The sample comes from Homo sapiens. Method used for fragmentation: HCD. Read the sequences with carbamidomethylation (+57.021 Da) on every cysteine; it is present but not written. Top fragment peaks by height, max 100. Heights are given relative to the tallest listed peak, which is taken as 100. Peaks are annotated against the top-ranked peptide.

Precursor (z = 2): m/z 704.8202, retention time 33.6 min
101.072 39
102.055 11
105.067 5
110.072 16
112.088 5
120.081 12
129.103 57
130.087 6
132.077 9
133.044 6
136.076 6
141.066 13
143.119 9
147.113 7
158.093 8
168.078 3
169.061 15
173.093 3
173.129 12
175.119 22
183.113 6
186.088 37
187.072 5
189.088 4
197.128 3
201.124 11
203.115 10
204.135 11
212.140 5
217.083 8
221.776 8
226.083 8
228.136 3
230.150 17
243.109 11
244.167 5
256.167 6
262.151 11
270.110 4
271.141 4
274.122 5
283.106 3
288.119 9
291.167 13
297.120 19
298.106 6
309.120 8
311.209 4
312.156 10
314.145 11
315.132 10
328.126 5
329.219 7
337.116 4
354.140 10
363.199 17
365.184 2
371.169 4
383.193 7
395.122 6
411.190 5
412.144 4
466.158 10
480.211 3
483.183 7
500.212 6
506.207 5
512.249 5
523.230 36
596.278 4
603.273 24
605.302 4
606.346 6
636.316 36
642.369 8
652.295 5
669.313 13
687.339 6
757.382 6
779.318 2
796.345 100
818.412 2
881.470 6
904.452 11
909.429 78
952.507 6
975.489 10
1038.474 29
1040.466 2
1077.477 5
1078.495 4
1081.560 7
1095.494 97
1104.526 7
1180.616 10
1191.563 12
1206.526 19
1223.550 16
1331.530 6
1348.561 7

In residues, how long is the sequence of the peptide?
Peptide length = 12 residues.

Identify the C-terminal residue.
Residue: arginine (R).

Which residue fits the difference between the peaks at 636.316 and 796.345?
Delta = 160.029; match: cysteine (C) with carbamidomethylation (residue mass 160.031).

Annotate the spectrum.
175.119 y1 +R, 262.151 y2 +S, 363.199 y3 +T, 523.230 y4 +C, 636.316 y5 +L, 796.345 y6 +C, 909.429 y7 +I, 1038.474 y8 +E, 1095.494 y9 +G, 1223.550 y10 +Q, 186.088 b2 +AN, 314.145 b3 +Q, 371.169 b4 +G, 500.212 b5 +E, 506.207 y4-NH3, 779.318 y6-NH3, 1077.477 y9-H2O, 1206.526 y10-NH3, 603.273 y10-H2O++, 168.078 b2-H2O, 169.061 b2-NH3, 297.120 b3-NH3, 354.140 b4-NH3, 483.183 b5-NH3, 158.093 a2, 187.072 internal GE, 189.088 internal TS, 243.109 internal NQ, 274.122 internal IC, 315.132 internal QGE, 101.072 imm Q, 102.055 imm E, 112.088 imm R-NH3, 133.044 imm C(cam)

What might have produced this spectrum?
{"ANQGEICLCTSR": 0.99}

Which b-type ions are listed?
b2, b3, b4 and b5.